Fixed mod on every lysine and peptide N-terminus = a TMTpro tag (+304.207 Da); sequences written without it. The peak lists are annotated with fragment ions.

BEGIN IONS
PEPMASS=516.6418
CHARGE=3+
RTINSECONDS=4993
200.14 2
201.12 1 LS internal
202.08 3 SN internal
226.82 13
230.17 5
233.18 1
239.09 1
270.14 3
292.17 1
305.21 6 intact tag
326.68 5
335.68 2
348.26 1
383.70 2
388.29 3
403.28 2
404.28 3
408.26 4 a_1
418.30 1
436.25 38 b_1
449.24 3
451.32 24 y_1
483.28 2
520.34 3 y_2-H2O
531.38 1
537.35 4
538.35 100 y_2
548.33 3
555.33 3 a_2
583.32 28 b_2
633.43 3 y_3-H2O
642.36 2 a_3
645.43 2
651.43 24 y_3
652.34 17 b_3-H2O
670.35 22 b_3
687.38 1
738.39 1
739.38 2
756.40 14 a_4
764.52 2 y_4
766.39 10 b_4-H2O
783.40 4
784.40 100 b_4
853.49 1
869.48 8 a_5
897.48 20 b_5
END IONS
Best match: MFSNLLSK
P(correct): 0.99
Alternatives: -
Formula: C58[13C]14H120N12[15N]4O18S
Share of listed intensity explained: 86%
Protein: cytochrome-c oxidase (fixN, Q6MK05)
Position in protein: 93-100
Species: Bdellovibrio bacteriovorus
Order taken from the database: none

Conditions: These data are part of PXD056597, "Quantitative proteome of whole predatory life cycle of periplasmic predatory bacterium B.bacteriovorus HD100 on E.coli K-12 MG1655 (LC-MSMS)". The biological material was derived from Bdellovibrio bacteriovorus HD100. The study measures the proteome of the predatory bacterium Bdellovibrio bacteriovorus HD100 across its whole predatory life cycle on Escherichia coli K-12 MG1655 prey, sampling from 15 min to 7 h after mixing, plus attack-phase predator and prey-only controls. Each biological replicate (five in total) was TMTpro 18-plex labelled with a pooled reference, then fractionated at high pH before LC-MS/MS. Sample conditions: strain: HD100 and K-12 MG1655; material: cell pellet; genotype: wild type; medium: Ca/HEPES buffer. The peptides come from proteins digested with trypsin. Acquisition instrument: Orbitrap Fusion Lumos.